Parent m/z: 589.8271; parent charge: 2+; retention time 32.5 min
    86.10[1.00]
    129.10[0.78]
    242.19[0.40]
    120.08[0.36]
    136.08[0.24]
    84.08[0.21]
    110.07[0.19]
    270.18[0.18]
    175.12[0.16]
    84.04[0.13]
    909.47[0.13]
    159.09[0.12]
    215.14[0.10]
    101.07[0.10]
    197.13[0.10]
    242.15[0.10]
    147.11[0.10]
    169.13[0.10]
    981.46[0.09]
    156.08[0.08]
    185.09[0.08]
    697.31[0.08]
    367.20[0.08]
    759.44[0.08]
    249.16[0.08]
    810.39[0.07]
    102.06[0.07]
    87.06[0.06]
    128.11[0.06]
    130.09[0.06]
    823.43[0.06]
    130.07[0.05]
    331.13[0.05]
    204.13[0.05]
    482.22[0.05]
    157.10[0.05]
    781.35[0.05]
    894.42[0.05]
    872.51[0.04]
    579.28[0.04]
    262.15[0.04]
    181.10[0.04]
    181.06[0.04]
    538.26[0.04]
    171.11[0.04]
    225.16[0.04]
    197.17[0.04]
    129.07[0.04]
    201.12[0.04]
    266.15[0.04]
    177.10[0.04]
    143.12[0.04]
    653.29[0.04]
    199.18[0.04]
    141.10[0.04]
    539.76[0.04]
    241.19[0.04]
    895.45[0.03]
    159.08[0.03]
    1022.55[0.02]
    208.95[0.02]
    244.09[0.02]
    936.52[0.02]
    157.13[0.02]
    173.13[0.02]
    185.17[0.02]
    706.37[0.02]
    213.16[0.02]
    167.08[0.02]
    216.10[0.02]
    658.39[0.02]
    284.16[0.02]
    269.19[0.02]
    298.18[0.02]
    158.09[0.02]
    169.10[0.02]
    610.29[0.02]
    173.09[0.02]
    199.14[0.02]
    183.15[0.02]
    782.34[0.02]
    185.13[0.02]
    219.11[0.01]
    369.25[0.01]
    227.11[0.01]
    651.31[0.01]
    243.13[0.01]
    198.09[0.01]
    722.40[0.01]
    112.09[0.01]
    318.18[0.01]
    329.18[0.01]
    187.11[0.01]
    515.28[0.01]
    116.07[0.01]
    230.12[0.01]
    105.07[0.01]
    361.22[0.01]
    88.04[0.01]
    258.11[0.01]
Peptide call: [Carbamidomethyl]-VLVLSQDYGK
P(correct): 0.90
PTMs: carbamidomethylation on the N-terminus
Calculated monoisotopic mass: 1177.6343 Da
Cleavages seen: 9 of 9
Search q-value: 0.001
Neutral mass: 1177.640 Da
Interpreted peaks:
147.11  y_1
204.13  y_2
367.20  y_3
482.22  y_4
610.29  y_5
697.31  y_6
810.39  y_7
909.47  y_8
1022.55  y_9
157.10  b_1
270.18  b_2
369.25  b_3
130.09  y_1-17
187.11  y_2-17
129.10  a_1
242.19  a_2
173.13  LS-28 internal
185.17  LV-28 internal
198.09  SQ-18 internal
201.12  LS internal
213.16  LV internal
216.10  SQ internal
244.09  QD internal
329.18  LSQ internal
331.13  SQD internal
84.04  imm(Q-17)
84.08  imm(K-17)
86.10  imm(L/I)
88.04  imm(D)
101.07  imm(Q)
136.08  imm(Y)

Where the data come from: Sample species: Homo sapiens. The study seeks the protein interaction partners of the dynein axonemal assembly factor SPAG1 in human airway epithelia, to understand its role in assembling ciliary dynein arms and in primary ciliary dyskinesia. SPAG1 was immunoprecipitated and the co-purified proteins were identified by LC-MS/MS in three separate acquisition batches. Proteolytic enzyme: trypsin. The fragmentation method was HCD, and the measurements were made on Q Exactive HF.